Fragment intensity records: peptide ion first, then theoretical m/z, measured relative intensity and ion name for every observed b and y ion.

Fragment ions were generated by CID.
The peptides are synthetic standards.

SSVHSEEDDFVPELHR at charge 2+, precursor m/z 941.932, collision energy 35
<peaks>
651.357 <100%> (y5)
1232.507 <61%> (b11)
897.494 <57%> (y7)
898.416 <34%> (y15(2+))
871.343 <28%> (b8)
1472.665 <21%> (y12)
750.426 <20%> (y6)
1012.521 <20%> (y8)
805.366 <20%> (y13(2+))
1133.438 <17%> (b10)
627.273 <17%> (b6)
756.316 <14%> (b7)
986.370 <13%> (b9)
1127.548 <12%> (y9)
425.262 <10%> (y3)
498.231 <10%> (b5)
1708.745 <9%> (b15)
1708.792 <9%> (y14)
411.199 <7%> (b4)
1256.591 <7%> (y10)
1385.633 <6%> (y11)
616.757 <6%> (b11(2+))
436.175 <6%> (b8(2+))
567.223 <5%> (b10(2+))
665.283 <5%> (b12(2+))
693.320 <5%> (y11(2+))
554.305 <4%> (y4)
312.178 <4%> (y2)
564.278 <3%> (y9(2+))
1609.724 <3%> (y13)
1458.602 <2%> (b13)
786.347 <2%> (b14(2+))
736.836 <2%> (y12(2+))
1329.559 <2%> (b12)
1571.686 <2%> (b14)
493.689 <2%> (b9(2+))
</peaks>

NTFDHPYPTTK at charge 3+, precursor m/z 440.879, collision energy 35
<peaks>
553.269 <100%> (y9(2+))
353.692 <71%> (y6(2+))
609.324 <42%> (y5)
479.735 <17%> (y8(2+))
603.793 <13%> (y10(2+))
216.098 <12%> (b2)
446.261 <9%> (y4)
422.222 <6%> (y7(2+))
706.377 <4%> (y6)
363.166 <2%> (b3)
587.762 <2%> (b10(2+))
615.252 <2%> (b5)
147.113 <1%> (y1)
223.634 <1%> (y4(2+))
537.238 <1%> (b9(2+))
349.208 <1%> (y3)
175.108 <1%> (y3(2+))
248.160 <1%> (y2)
478.193 <1%> (b4)
308.130 <1%> (b5(2+))
486.714 <1%> (b8(2+))
305.166 <1%> (y5(2+))
712.305 <1%> (b6)
843.436 <1%> (y7)
958.463 <1%> (y8)
438.188 <1%> (b7(2+))
875.368 <1%> (b7)
1105.531 <1%> (y9)
124.584 <1%> (y2(2+))
</peaks>

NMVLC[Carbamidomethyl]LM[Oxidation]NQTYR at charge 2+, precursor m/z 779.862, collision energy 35
<peaks>
1214.566 <100%> (y9)
1101.482 <91%> (y8)
345.159 <49%> (b3)
657.321 <46%> (y10(2+))
828.367 <42%> (y6)
941.451 <40%> (y7)
681.331 <31%> (y5)
439.230 <30%> (y3)
1120.495 <23%> (b9)
1313.634 <18%> (y10)
878.393 <15%> (b7)
567.289 <15%> (y4)
338.182 <14%> (y2)
607.786 <13%> (y9(2+))
458.243 <13%> (b4)
1221.542 <12%> (b10)
731.358 <11%> (b6)
1384.606 <11%> (b11)
246.091 <10%> (b2)
618.274 <10%> (b5)
992.436 <8%> (b8)
551.244 <8%> (y8(2+))
722.841 <7%> (y11(2+))
414.687 <1%> (y6(2+))
471.229 <1%> (y7(2+))
</peaks>

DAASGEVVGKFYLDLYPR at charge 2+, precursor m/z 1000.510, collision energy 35
<peaks>
1271.678 <100%> (y10)
548.319 <74%> (y4)
1086.562 <61%> (y8)
1370.747 <50%> (y11)
942.996 <49%> (y17(2+))
1452.701 <42%> (b14)
939.493 <38%> (y7)
871.959 <23%> (y15(2+))
630.273 <19%> (b7)
907.478 <17%> (y16(2+))
663.346 <17%> (y5)
1214.657 <17%> (y9)
1469.815 <15%> (y12)
776.430 <15%> (y6)
828.443 <15%> (y14(2+))
1061.526 <15%> (b11)
729.341 <14%> (b8)
435.235 <9%> (y3)
531.205 <9%> (b6)
531.267 <9%> (b11(2+))
735.411 <7%> (y12(2+))
786.363 <6%> (b9)
1337.674 <6%> (b13)
1224.589 <4%> (b12)
1565.785 <4%> (b15)
1728.848 <4%> (b16)
914.458 <4%> (b10)
1655.879 <3%> (y14)
669.340 <2%> (b13(2+))
783.396 <2%> (b15(2+))
345.140 <2%> (b4)
913.454 <2%> (b17(2+))
1598.858 <2%> (y13)
636.343 <2%> (y10(2+))
402.162 <1%> (b5)
607.832 <1%> (y9(2+))
1742.911 <1%> (y15)
864.928 <1%> (b16(2+))
1825.901 <1%> (b17)
1813.948 <1%> (y16)
</peaks>

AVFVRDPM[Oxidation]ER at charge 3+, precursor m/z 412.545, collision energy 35
<peaks>
533.261 <100%> (y8(2+))
171.113 <7%> (b2)
459.727 <6%> (y7(2+))
274.628 <1%> (y4(2+))
318.181 <1%> (b3)
548.250 <1%> (y4)
688.378 <1%> (b6)
582.795 <1%> (y9(2+))
531.258 <1%> (b9(2+))
344.692 <1%> (b6(2+))
175.119 <1%> (y1)
304.162 <1%> (y2)
287.179 <1%> (b5(2+))
417.250 <1%> (b4)
451.197 <1%> (y3)
332.142 <1%> (y5(2+))
226.102 <1%> (y3(2+))
573.351 <1%> (b5)
663.277 <1%> (y5)
</peaks>

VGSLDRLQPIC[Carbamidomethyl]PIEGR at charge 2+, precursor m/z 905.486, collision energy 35
<peaks>
669.869 <100%> (y11(2+))
941.487 <43%> (y8)
869.484 <27%> (b8)
1578.831 <22%> (b14)
1079.621 <14%> (b10)
1182.630 <13%> (y10)
571.320 <13%> (y5)
1239.651 <11%> (b11)
731.350 <10%> (y6)
827.441 <9%> (y14(2+))
1069.546 <9%> (y9)
741.425 <6%> (b7)
628.341 <6%> (b6)
844.435 <5%> (y7)
1635.852 <4%> (b15)
1653.874 <3%> (y14)
727.383 <3%> (y12(2+))
789.919 <3%> (b14(2+))
818.430 <3%> (b15(2+))
783.925 <3%> (y13(2+))
1449.788 <2%> (b13)
725.398 <2%> (b13(2+))
361.183 <1%> (y3)
855.951 <1%> (y15(2+))
472.240 <1%> (b5)
474.267 <1%> (y4)
966.537 <1%> (b9)
620.329 <1%> (b11(2+))
540.314 <1%> (b10(2+))
1336.704 <1%> (b12)
535.277 <1%> (y9(2+))
435.246 <1%> (b8(2+))
357.213 <1%> (b4)
471.247 <1%> (y8(2+))
1338.731 <1%> (y11)
1453.758 <1%> (y12)
</peaks>

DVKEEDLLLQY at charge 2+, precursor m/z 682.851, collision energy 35
<peaks>
942.478 <100%> (b8)
1055.562 <69%> (b9)
592.314 <56%> (b10(2+))
528.285 <46%> (b9(2+))
829.394 <45%> (b7)
536.308 <33%> (y4)
423.224 <29%> (y3)
310.140 <25%> (y2)
1183.620 <19%> (b10)
601.283 <16%> (b5)
716.310 <10%> (b6)
471.743 <10%> (b8(2+))
1150.599 <8%> (y9)
764.419 <8%> (y6)
1022.504 <8%> (y8)
649.392 <7%> (y5)
472.240 <4%> (b4)
625.337 <3%> (y10(2+))
343.198 <3%> (b3)
893.461 <2%> (y7)
215.103 <2%> (b2)
415.201 <1%> (b7(2+))
301.145 <1%> (b5(2+))
1249.667 <1%> (y10)
</peaks>

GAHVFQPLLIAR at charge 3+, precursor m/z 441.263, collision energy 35
<peaks>
425.732 <100%> (b8(2+))
472.324 <91%> (y4)
482.274 <65%> (b9(2+))
341.734 <54%> (y6(2+))
359.240 <40%> (y3)
369.190 <29%> (b7(2+))
640.320 <23%> (b6)
682.461 <23%> (y6)
320.664 <10%> (b6(2+))
538.816 <7%> (b10(2+))
246.156 <6%> (y2)
850.457 <4%> (b8)
236.666 <4%> (y4(2+))
585.408 <4%> (y5)
574.335 <1%> (b11(2+))
512.262 <1%> (b5)
963.541 <1%> (b9)
183.100 <1%> (b4(2+))
175.119 <1%> (y1)
365.193 <1%> (b4)
405.763 <1%> (y7(2+))
180.124 <1%> (y3(2+))
256.634 <1%> (b5(2+))
266.125 <1%> (b3)
737.373 <1%> (b7)
597.361 <1%> (y10(2+))
</peaks>